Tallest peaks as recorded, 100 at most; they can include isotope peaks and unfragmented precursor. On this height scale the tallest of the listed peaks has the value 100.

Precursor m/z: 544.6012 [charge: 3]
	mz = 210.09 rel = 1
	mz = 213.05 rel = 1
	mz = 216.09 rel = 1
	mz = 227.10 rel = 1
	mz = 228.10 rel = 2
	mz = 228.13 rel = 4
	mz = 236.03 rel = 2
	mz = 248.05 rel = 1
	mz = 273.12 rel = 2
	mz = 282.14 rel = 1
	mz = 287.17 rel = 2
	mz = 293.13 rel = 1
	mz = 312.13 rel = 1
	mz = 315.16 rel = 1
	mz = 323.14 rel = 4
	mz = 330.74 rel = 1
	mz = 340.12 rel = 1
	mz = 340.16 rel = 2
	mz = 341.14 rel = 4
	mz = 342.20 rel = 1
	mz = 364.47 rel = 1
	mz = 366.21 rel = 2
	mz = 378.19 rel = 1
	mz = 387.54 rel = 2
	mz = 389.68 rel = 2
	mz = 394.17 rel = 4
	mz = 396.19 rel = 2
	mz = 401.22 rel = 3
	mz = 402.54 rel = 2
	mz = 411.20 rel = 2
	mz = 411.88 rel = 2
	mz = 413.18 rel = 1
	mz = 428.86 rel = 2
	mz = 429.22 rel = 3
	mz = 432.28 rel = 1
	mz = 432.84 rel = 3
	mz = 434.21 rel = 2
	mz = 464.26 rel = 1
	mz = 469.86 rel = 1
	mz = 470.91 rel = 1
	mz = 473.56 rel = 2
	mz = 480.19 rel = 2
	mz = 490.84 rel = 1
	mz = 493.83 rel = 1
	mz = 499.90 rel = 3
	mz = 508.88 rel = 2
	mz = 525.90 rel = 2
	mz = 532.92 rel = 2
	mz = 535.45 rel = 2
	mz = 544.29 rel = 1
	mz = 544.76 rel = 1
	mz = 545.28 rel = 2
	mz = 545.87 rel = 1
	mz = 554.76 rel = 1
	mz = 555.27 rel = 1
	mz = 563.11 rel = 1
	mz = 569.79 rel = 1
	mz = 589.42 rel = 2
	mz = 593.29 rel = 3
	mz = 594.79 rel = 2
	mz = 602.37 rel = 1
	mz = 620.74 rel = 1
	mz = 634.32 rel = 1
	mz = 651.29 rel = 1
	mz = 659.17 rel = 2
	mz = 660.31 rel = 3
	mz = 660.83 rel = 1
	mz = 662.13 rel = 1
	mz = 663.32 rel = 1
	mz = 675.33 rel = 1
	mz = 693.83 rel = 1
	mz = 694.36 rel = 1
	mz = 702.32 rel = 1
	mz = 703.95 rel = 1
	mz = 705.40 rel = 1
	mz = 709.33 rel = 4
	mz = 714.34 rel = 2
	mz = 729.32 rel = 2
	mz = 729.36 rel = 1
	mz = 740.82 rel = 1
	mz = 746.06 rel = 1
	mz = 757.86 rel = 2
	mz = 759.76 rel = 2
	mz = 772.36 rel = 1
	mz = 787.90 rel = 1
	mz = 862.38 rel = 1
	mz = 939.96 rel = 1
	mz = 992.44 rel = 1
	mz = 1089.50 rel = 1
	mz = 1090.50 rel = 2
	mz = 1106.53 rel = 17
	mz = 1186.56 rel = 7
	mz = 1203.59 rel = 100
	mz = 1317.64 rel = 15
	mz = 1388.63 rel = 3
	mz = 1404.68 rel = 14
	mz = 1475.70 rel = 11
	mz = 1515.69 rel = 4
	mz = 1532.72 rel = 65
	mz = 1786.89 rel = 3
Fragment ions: 228.13 is b3, 273.12 is internal ASN, 287.17 is a4, 315.16 is b4, 389.68 is y7-H2O++, 396.19 is internal SNPP, 401.22 is a5, 411.20 is b5-H2O, 429.22 is b5, 593.29 is y11-H2O++, 663.32 is b8-NH3, 693.83 is y13-H2O++, 709.33 is y6, 757.86 is y15-H2O++, 992.44 is y9-NH3, 1089.50 is y10-NH3, 1106.53 is y10, 1186.56 is y11-NH3, 1203.59 is y11, 1317.64 is y12, 1404.68 is y13, 1475.70 is y14, 1515.69 is y15-NH3, 1532.72 is y15
Shortlist:
* VGASNPPGRSENGFSR, 90%
Calculated mass: 1630.7812 Da
Precursor error: +0.4 ppm
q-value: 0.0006
Source protein: Large ribosomal subunit protein uL4m (YML6, P51998)
Residues: 87-102
Taxon: Saccharomyces cerevisiae

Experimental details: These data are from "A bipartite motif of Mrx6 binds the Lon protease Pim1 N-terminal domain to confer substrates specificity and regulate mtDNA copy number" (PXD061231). The sample originates from Saccharomyces cerevisiae. Sample conditions: material: mitochondria. Proteins were proteolysed with trypsin. Spectra from impact II. The software merged each recognised isotope cluster into one peak at charge 1.